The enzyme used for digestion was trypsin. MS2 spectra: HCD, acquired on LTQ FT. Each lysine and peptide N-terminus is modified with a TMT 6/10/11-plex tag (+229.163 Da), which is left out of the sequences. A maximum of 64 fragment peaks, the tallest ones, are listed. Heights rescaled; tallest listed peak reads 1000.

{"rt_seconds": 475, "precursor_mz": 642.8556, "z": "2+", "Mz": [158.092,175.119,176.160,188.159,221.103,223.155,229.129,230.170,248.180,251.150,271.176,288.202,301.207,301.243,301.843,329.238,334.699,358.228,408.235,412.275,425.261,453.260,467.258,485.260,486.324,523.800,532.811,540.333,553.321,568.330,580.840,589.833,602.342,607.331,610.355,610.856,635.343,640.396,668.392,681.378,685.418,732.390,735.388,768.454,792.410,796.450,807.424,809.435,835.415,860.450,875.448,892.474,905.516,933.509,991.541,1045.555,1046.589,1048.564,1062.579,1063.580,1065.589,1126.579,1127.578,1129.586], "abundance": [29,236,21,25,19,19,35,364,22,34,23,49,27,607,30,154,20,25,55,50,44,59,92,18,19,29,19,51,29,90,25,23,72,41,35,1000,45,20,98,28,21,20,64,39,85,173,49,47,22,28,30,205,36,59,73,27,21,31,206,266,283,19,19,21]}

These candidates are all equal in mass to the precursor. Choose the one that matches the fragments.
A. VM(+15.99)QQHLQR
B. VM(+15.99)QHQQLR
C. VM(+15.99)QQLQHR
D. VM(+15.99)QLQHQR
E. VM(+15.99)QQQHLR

The answer is VM(+15.99)QQQHLR, option E. The number of matched b and y ions is 6 for A, 5 for B, 6 for C, 4 for D and 9 for E.

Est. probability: 99%
Annotated peaks:
y1-NH3+ 158.092
y1+ 175.119
cleaved tag 230.170
y2-NH3+ 271.176
y2+ 288.202
a1+ 301.243
b1+ 329.238
y3-NH3+ 408.235
b2-CH4SO+ 412.275
y3+ 425.261
b3-CH4SO+ 540.333
y4+ 553.321
prec-CH4SO++ 610.856
b4-CH4SO+ 668.392
y5+ 681.378
b4+ 732.390
y6-NH3+ 792.410
b5-CH4SO+ 796.450
y6+ 809.435
b5+ 860.450
y7-CH4SO+ 892.474
b6-CH4SO+ 933.509
b7-CH4SO+ 1046.589